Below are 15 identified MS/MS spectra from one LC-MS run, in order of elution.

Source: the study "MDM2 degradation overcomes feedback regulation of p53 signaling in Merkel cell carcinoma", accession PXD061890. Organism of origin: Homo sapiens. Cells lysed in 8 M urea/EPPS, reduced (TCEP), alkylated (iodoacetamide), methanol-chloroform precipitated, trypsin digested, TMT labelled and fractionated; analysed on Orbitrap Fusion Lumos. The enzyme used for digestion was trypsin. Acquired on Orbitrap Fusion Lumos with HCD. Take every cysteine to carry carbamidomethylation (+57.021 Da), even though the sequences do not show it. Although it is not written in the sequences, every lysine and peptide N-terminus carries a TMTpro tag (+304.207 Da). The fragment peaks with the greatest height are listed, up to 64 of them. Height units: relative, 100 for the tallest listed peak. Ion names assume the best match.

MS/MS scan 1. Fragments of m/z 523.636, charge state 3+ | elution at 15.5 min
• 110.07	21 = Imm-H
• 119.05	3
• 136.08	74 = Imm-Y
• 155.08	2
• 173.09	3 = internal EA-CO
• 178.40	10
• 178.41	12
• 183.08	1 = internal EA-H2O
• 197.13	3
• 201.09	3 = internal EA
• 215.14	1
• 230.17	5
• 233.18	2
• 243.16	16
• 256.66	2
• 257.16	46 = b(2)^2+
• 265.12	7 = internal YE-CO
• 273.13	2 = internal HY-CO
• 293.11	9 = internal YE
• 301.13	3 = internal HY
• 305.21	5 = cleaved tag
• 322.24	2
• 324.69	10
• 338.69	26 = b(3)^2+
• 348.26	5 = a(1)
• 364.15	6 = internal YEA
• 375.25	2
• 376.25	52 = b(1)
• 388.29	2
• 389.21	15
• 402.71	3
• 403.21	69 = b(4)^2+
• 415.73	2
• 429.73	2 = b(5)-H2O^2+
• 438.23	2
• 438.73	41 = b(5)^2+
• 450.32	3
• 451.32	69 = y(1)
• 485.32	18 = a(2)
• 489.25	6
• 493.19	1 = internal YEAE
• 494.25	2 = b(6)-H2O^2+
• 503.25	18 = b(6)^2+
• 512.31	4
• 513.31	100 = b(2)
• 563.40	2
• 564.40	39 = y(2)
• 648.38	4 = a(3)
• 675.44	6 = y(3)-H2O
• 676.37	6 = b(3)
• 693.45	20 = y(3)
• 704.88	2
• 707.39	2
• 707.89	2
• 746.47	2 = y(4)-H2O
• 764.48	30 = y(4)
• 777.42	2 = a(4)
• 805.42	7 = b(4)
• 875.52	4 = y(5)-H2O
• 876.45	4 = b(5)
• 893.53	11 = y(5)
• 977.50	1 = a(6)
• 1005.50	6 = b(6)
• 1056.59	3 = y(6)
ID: AHYEAEIK (high, 99%)
Chemical formula: C59[13C]14H115N13[15N]4O20; Explained intensity: 86%; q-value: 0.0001

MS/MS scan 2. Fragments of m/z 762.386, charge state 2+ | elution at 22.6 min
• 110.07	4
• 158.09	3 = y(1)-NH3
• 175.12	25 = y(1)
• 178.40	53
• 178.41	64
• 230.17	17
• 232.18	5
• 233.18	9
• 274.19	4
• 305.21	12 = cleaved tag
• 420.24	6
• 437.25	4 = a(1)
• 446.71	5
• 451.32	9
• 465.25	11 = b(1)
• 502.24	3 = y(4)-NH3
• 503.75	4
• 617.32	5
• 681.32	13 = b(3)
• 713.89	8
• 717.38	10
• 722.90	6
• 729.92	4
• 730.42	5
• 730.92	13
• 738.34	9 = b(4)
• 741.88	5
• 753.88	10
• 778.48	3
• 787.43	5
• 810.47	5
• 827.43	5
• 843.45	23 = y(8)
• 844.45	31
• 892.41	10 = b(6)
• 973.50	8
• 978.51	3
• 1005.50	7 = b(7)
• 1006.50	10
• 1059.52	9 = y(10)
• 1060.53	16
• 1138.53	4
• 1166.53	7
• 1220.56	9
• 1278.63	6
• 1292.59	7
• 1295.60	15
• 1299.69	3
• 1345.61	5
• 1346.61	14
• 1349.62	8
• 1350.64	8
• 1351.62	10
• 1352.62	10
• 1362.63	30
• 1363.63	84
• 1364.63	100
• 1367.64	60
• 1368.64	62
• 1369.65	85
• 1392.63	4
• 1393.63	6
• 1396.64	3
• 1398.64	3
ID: CSEGPGLCLAR (fairly high, 90%)
Chemical formula: C56[13C]7H107N17[15N]2O20S2; Explained intensity: 13%; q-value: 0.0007

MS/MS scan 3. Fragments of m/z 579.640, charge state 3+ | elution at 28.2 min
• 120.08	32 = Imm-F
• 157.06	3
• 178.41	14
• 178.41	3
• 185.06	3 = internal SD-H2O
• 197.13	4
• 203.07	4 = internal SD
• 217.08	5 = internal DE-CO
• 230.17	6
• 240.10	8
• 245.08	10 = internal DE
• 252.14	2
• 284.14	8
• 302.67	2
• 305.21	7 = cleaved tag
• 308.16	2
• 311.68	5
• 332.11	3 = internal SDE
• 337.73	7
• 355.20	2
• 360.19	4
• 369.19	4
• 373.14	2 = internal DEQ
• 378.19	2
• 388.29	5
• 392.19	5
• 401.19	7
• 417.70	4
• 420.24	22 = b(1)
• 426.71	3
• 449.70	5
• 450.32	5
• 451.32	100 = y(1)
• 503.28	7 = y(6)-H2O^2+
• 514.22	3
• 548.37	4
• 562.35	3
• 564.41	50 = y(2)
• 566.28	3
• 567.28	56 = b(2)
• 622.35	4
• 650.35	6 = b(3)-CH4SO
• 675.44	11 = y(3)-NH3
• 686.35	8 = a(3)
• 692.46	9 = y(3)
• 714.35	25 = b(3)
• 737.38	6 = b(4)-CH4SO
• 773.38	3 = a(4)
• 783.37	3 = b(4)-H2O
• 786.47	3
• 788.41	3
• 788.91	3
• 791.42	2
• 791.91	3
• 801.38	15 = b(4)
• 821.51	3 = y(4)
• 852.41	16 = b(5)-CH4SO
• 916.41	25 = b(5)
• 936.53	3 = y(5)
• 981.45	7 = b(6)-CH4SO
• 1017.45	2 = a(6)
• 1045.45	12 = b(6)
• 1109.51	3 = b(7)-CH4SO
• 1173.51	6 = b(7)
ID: DM(+15.99)FSDEQLK (high, 99%)
Chemical formula: C63[13C]14H123N13[15N]4O25S; Explained intensity: 77%; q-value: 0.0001

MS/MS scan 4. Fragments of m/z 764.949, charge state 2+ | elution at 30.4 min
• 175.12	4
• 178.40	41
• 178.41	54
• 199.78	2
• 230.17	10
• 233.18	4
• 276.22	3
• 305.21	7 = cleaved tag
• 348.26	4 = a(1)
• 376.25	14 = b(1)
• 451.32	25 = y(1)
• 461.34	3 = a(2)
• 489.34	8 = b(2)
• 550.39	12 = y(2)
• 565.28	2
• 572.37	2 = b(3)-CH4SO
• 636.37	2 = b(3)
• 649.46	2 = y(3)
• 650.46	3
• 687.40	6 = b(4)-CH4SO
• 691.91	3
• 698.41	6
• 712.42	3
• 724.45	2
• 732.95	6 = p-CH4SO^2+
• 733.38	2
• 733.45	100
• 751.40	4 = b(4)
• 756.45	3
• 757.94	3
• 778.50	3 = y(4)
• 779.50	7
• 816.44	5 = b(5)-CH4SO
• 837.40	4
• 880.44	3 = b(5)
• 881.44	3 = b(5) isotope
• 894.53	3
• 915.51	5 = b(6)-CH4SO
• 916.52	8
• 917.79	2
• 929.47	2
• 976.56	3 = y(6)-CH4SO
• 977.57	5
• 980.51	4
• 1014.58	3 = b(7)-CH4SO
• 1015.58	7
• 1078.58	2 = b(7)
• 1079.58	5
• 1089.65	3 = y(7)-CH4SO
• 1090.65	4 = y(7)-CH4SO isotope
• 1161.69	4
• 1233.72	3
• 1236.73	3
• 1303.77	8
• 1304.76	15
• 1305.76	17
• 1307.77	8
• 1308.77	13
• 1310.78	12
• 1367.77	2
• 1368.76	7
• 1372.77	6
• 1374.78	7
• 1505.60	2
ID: ALM(+15.99)DEVVK (high, 99%)
Chemical formula: C55[13C]14H119N11[15N]4O20S; Explained intensity: 25%; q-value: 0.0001

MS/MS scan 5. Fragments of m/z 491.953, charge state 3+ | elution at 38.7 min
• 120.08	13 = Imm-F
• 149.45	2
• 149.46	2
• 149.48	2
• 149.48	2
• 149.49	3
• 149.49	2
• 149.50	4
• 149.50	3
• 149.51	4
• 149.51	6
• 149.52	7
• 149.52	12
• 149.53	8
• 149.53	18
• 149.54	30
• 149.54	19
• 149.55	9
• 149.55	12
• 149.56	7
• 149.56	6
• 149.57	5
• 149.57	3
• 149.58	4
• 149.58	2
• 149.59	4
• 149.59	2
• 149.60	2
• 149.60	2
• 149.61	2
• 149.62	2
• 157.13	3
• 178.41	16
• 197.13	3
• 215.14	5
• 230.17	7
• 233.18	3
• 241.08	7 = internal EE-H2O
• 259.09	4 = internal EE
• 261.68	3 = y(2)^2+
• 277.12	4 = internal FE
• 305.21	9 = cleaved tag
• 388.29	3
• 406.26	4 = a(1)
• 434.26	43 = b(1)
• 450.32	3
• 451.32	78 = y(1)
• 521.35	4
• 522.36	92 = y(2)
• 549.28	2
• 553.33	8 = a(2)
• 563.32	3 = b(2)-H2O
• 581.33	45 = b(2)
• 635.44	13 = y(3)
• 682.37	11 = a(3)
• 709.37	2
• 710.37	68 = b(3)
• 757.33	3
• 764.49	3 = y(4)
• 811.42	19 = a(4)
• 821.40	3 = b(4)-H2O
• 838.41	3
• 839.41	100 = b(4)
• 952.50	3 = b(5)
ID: EFEELAK (high, 99%)
Chemical formula: C55[13C]14H110N10[15N]4O20; Explained intensity: 69%; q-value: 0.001

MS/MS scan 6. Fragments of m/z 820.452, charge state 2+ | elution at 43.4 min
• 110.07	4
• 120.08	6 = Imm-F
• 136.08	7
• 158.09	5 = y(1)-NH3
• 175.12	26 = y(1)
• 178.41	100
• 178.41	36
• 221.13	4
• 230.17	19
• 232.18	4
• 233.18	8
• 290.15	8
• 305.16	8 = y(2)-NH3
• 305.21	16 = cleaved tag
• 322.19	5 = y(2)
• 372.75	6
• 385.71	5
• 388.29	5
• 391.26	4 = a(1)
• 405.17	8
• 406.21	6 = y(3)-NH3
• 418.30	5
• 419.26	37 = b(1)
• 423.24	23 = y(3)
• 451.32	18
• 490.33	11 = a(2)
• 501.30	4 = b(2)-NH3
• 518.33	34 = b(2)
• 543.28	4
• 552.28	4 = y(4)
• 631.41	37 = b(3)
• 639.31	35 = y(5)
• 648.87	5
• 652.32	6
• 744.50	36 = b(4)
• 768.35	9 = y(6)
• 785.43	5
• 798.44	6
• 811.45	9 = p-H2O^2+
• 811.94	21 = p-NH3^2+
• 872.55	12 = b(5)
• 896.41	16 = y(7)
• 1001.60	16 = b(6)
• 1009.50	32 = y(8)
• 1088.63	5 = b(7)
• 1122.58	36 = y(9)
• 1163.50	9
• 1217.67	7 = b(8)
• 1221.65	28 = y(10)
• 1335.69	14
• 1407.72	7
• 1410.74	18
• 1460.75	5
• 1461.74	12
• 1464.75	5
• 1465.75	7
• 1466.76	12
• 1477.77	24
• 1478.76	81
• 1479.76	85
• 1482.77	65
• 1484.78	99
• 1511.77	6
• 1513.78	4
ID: NVLIQESETFR (high, 99%)
Chemical formula: C66[13C]7H119N17[15N]2O23; Explained intensity: 41%; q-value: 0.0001

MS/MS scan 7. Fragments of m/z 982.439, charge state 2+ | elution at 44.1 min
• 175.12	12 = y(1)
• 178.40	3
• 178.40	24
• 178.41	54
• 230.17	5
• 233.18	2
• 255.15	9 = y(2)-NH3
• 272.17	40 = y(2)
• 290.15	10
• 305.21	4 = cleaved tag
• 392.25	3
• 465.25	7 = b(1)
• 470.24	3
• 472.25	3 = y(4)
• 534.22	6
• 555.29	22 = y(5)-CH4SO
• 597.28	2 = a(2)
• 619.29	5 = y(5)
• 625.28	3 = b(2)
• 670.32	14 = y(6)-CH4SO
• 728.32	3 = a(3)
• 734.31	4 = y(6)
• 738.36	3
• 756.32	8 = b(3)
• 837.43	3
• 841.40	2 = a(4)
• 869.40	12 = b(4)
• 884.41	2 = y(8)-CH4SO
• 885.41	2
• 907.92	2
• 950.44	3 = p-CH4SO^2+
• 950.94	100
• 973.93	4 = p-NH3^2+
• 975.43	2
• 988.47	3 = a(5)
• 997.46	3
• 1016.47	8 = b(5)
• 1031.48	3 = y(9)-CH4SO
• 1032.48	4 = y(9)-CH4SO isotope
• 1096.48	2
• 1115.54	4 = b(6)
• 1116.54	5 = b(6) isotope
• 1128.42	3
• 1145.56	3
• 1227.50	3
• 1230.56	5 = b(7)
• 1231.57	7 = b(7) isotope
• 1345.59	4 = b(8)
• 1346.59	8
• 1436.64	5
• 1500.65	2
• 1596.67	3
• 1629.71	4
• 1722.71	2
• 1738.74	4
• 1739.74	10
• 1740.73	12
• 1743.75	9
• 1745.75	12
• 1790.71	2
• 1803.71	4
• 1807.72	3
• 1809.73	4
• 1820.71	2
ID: CCMLFVDDM(+15.99)AEPR (high, 99%)
Chemical formula: C75[13C]7H131N19[15N]2O26S4; Explained intensity: 38%; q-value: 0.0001

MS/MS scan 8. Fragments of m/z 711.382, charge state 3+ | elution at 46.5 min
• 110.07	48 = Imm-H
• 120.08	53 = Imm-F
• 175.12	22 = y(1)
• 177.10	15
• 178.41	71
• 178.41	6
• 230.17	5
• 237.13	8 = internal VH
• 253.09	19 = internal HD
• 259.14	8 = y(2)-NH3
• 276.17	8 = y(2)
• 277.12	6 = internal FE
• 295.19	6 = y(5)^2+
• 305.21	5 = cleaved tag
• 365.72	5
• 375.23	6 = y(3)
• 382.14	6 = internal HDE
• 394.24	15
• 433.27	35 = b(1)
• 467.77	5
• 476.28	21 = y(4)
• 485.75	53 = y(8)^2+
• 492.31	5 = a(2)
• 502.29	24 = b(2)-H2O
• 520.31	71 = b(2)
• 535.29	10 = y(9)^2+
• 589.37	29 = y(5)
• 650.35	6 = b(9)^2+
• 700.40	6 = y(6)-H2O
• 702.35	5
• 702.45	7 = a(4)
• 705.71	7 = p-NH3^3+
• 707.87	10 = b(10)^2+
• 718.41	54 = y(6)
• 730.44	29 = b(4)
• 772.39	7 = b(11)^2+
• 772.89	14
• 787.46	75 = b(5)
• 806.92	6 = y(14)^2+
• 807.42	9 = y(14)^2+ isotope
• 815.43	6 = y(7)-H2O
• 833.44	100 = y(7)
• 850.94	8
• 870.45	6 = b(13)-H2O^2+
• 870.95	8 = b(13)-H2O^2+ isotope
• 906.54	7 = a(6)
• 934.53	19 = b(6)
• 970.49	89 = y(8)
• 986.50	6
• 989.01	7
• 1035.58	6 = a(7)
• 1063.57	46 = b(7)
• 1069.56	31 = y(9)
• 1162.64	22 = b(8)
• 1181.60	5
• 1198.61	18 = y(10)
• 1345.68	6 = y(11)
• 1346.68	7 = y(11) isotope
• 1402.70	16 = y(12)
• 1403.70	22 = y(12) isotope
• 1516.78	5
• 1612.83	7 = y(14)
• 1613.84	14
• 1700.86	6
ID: QSPLGFEVHDEITVTR (high, 99%)
Chemical formula: C88[13C]7H151N23[15N]2O30; Explained intensity: 85%; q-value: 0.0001

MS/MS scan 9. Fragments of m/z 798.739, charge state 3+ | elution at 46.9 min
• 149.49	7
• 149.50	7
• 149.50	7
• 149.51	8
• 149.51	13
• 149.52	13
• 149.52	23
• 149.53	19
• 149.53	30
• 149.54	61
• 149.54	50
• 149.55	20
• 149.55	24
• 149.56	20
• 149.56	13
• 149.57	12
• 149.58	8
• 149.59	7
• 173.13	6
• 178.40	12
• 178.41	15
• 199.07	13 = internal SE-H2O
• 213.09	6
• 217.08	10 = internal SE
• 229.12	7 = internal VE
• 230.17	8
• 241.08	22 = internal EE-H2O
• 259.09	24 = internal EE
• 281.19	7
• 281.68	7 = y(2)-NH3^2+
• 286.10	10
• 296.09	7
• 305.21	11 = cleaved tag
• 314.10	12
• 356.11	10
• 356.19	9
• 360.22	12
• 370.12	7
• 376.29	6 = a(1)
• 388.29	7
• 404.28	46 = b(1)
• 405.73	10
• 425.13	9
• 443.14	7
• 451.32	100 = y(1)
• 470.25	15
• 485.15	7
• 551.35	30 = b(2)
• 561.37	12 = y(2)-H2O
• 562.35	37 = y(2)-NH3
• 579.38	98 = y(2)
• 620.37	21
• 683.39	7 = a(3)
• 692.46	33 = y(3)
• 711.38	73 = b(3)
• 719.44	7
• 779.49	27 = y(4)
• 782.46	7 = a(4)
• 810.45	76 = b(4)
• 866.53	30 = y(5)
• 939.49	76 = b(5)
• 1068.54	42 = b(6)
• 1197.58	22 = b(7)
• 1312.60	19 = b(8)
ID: VFCVEEEDSESSLQK (high, 99%)
Chemical formula: C90[13C]14H166N20[15N]4O37S; Explained intensity: 61%; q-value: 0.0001

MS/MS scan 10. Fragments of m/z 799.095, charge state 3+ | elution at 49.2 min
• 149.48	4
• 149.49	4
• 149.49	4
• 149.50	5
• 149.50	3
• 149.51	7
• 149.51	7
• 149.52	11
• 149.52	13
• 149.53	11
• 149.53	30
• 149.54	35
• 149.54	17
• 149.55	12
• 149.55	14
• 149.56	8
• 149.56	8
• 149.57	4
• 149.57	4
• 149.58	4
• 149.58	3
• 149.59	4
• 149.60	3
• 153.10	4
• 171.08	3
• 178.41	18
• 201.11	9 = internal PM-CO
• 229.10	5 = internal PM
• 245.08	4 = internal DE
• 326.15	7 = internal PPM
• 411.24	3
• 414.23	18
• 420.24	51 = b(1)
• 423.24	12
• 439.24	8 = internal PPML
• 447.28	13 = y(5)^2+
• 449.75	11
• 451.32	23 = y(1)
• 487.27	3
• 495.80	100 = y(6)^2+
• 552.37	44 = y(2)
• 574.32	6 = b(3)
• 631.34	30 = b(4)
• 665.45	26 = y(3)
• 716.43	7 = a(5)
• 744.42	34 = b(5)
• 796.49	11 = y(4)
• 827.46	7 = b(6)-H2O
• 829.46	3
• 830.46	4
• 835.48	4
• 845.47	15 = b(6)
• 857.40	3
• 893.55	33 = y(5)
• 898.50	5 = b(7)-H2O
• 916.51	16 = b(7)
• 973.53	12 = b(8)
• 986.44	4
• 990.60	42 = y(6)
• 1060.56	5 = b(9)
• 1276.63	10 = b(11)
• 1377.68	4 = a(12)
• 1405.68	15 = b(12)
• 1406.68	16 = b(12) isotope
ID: DPGGITAGSTDEPPMLTK (high, 99%)
Chemical formula: C91[13C]14H173N21[15N]4O35S; Explained intensity: 64%; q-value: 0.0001

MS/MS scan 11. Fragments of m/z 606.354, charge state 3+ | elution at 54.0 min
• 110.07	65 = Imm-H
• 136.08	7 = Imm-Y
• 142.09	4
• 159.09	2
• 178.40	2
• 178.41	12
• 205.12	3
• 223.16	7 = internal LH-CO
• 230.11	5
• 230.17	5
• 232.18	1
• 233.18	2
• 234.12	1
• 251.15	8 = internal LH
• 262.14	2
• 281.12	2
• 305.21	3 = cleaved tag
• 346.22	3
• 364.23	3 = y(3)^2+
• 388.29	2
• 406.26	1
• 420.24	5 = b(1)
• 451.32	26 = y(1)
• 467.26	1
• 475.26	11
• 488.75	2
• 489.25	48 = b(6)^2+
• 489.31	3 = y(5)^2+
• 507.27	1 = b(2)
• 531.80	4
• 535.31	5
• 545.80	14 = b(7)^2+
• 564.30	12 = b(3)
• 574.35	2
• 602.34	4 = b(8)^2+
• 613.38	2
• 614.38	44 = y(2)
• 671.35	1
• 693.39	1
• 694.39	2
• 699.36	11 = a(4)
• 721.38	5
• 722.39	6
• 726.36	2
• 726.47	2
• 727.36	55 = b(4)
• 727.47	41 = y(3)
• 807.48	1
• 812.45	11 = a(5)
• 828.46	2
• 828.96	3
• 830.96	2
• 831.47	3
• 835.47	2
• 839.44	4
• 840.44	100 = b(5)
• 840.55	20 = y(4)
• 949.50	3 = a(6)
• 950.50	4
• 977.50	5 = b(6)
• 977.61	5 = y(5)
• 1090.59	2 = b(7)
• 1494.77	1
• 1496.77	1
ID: DSGYLHLLYK (high, 99%)
Chemical formula: C73[13C]14H135N15[15N]4O22; Explained intensity: 81%; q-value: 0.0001

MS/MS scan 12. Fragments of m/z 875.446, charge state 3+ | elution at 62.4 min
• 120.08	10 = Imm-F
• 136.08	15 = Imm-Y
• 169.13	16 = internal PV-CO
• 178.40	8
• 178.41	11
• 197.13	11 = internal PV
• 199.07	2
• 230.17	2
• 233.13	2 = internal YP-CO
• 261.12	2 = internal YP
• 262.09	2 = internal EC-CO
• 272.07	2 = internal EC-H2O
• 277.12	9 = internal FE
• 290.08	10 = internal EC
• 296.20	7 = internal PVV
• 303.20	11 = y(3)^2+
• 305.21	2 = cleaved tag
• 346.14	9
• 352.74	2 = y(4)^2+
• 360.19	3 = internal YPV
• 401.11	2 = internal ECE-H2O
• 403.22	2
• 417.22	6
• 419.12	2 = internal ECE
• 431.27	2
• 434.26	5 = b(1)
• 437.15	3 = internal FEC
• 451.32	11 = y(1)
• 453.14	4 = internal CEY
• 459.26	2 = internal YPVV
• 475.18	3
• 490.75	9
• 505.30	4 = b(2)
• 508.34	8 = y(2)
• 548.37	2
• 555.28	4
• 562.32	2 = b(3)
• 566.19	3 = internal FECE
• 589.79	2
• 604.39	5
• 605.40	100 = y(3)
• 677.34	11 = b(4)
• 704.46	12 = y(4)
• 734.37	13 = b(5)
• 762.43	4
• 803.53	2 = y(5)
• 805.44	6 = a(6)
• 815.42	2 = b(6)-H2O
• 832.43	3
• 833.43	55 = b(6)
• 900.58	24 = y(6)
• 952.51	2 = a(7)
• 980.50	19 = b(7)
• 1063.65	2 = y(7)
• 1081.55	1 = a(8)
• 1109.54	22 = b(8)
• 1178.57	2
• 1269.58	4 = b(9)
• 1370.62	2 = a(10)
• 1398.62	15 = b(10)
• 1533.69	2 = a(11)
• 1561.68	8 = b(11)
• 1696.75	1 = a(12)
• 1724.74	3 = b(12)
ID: EAGDGVFECEYYPVVPGK (high, 99%)
Chemical formula: C107[13C]14H180N22[15N]4O36S; Explained intensity: 86%; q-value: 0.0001

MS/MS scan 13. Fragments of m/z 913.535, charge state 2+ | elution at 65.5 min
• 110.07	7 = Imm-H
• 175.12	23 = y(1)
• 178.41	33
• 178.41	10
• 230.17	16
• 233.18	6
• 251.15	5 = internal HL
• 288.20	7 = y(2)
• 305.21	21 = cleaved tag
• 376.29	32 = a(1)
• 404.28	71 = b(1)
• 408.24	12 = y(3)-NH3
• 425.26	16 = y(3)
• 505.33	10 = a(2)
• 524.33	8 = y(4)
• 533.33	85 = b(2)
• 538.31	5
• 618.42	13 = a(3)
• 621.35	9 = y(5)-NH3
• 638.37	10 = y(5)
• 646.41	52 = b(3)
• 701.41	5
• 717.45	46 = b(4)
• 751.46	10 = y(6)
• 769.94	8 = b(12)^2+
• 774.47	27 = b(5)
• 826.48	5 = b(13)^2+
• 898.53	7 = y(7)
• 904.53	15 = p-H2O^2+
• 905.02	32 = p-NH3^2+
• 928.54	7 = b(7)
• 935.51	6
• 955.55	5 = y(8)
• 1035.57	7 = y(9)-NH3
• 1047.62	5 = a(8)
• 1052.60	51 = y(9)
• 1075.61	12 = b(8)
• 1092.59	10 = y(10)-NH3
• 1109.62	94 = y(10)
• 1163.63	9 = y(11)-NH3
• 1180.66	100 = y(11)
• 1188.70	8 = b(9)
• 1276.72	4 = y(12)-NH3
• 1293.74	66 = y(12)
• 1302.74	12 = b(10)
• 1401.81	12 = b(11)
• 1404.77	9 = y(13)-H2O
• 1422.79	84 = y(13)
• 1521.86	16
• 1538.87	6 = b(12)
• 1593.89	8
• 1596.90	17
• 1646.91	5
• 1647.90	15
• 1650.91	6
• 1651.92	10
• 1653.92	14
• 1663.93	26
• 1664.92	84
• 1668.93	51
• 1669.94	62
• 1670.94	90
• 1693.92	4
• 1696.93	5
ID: VEIAGPGFINVHLR (high, 99%)
Chemical formula: C78[13C]7H137N21[15N]2O21; Explained intensity: 68%; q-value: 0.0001

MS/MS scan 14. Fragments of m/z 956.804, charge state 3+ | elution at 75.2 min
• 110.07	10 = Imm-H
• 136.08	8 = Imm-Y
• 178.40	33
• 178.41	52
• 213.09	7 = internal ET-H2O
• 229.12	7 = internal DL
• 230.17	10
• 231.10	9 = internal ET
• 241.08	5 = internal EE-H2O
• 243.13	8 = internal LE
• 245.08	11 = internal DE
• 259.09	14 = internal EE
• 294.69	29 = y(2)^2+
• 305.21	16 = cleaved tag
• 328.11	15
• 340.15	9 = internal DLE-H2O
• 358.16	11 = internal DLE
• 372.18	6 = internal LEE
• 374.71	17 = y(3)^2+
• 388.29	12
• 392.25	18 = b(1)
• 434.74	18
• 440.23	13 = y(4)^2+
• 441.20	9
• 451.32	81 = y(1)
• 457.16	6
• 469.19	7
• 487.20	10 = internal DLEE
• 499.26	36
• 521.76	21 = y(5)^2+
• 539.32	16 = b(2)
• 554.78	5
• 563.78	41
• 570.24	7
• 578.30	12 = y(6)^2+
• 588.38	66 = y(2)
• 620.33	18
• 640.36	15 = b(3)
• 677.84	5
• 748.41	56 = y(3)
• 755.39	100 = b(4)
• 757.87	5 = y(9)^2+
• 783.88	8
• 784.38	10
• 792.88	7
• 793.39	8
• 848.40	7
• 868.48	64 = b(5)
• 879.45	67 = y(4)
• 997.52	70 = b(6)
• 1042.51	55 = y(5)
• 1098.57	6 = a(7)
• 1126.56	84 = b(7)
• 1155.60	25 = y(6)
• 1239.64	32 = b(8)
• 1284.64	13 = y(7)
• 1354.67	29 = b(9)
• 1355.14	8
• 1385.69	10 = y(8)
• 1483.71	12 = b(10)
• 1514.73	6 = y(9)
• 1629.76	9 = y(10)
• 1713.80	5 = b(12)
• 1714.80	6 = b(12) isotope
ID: SFTDLEELDETELYMCHK (high, 99%)
Chemical formula: C113[13C]14H196N24[15N]4O42S2; Explained intensity: 77%; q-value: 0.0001

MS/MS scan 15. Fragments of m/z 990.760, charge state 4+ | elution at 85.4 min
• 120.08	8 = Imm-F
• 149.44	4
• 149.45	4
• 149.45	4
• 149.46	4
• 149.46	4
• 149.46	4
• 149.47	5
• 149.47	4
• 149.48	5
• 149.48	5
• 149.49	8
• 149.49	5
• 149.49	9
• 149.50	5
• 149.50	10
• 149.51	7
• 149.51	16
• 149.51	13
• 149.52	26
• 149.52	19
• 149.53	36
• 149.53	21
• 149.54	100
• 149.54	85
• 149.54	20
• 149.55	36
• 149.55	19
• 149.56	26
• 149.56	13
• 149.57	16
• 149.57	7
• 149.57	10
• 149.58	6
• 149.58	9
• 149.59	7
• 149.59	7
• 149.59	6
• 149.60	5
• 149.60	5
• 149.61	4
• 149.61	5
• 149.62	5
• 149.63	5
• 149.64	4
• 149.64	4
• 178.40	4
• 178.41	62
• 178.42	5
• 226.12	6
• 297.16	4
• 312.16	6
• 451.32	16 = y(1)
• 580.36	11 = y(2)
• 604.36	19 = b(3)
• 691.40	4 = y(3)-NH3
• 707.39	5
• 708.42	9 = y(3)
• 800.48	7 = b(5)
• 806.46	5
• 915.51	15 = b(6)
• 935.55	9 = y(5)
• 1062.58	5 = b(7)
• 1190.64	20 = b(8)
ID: GLEPVDFQPQAGFAAEGVESGTAFSDINLQEK (fairly high, 90%)
Chemical formula: C164[13C]14H273N39[15N]4O58; Explained intensity: 14%; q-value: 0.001